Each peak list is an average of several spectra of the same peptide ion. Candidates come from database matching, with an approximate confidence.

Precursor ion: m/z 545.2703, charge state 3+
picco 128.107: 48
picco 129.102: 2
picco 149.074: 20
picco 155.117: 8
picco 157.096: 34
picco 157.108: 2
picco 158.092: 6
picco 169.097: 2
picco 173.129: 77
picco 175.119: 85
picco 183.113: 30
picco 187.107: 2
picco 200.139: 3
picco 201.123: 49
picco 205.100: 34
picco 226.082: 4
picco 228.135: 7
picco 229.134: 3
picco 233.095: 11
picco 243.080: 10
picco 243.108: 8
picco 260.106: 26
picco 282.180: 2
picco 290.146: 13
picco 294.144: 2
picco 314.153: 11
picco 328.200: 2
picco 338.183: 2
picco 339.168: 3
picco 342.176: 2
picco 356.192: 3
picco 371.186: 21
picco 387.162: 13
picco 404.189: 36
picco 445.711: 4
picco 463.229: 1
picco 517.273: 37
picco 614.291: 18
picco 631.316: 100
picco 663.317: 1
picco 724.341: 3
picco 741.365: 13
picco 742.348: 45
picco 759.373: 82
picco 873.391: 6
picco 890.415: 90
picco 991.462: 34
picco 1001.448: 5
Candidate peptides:
1. TGNEKITMQNLNDR: very strong, 99%
Formula: C65H112N22O25S
Monoisotopic mass: 1632.7890 Da
Intensity explained: 69%
Stretches of unproven order: T1-I6
Ions assigned:
y(1)-H2O	157.108
y(1)-NH3	158.092
y(1)	175.119
internal-NL-CO	200.139
internal-TM-CO	205.100
internal-NL	228.135
internal-TM	233.095
internal-QN	243.108
internal-MQ	260.106
y(2)	290.146
internal-NLN	342.176
internal-QNL	356.192
y(6)-H2O 2+	371.186
y(3)-NH3	387.162
y(3)	404.189
y(7) 2+	445.711
y(4)	517.273
y(5)-NH3	614.291
y(5)	631.316
y(6)-H2O	741.365
y(6)-NH3	742.348
y(6)	759.373
y(7)-NH3	873.391
y(7)	890.415
y(8)	991.462

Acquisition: The sample material stems from Homo sapiens. The peptide ions were fragmented by HCD.